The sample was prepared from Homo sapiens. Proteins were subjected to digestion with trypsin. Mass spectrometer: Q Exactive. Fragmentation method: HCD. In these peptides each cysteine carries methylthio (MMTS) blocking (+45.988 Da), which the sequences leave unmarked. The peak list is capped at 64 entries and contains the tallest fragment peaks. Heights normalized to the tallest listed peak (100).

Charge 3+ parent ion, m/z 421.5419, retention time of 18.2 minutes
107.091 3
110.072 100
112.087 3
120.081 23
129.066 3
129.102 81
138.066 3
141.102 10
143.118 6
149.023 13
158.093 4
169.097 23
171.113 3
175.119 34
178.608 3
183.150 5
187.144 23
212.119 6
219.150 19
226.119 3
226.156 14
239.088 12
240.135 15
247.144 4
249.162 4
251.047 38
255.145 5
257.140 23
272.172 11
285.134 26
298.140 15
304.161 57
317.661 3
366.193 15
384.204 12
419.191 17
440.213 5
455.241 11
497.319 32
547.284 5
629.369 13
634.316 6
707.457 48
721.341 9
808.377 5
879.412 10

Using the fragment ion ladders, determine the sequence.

The neutral mass is 1261.604 Da for the 3+ precursor at m/z 421.5419.

Reading the y ions from the C-terminus, with water plus a proton (19.018) as the start:
y1 175.119: +156.101 = R
y2 304.161: +129.042 = E
y3 419.191: +115.030 = D
y4 547.284: +128.093 = K
y5 634.316: +87.032 = S
y6 721.341: +87.025 = S
y7 808.377: +87.036 = S
y8 879.412: +71.035 = A
Step from the final y ion to the whole peptide (MH+): 383.20 = an open gap

Reading the b ions from the N-terminus, with a proton (1.007) as the start:
b2 285.134: +284.127 = a gap, perhaps F + H
b3 384.204: +99.070 = V
b4 455.241: +71.037 = A

The steps fix <284.127>VASSSKDER, where a mass stands for residues that they leave open.

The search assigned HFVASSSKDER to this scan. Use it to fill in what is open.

Gap 284.127 -> HF (284.127)
Whole peptide: calculated 1261.605 Da, measured 1261.604.

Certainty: almost certain, 99%
What each peak is:
  110.072 imm. H
  304.161 y2
  175.119 y1
  285.134 b2
  257.140 a2
  120.081 imm. F
  219.150 internal FV-CO
  419.191 y3
  366.193 b3-H2O
  384.204 b3
  455.241 b4
  879.412 y8
  721.341 y6
  143.118 internal VA-CO
  634.316 y5
  547.284 y4
  808.377 y7
  440.213 y8 2+
  247.144 internal FV
  158.093 y1-NH3
  112.087 imm. R-NH3
  171.113 internal VA
  317.661 y5 2+